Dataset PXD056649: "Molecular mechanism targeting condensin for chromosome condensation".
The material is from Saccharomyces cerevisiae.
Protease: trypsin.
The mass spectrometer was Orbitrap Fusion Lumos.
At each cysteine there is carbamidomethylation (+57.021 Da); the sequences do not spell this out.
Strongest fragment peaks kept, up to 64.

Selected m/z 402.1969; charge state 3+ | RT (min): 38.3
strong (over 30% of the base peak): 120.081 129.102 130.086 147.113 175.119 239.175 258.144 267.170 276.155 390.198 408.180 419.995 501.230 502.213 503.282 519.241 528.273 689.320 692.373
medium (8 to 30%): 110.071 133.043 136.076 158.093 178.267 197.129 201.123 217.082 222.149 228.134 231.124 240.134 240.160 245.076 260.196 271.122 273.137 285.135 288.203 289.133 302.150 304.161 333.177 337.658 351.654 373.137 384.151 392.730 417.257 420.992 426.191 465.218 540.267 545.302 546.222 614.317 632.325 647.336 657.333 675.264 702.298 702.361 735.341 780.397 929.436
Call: CKHFELGGEK
Confidence in the match: 99%
Alternative assignments: none
Elemental formula: C52H81N15O16S
Precursor mass error: -1.5 ppm
Backbone bonds with an ion: 8 of 9
Residues the ladder does not order: C1-K2
Fragment assignments:
| m/z | ion |
|---|---|
| 110.07 | imm H |
| 120.08 | imm F |
| 129.10 | y1-H2O |
| 130.09 | y1-NH3 |
| 133.04 | a1 |
| 147.11 | y1 |
| 228.13 | internal LGG |
| 258.14 | y2-H2O |
| 271.12 | b2-H2O |
| 276.16 | y2 |
| 289.13 | b2 |
| 333.18 | y3 |
| 351.65 | b5²⁺ |
| 390.20 | y4 |
| 408.18 | b3-H2O |
| 426.19 | b3 |
| 465.22 | b8²⁺ |
| 503.28 | y5 |
| 614.32 | y6-H2O |
| 632.33 | y6 |
| 702.30 | b5 |
| 929.44 | b8 |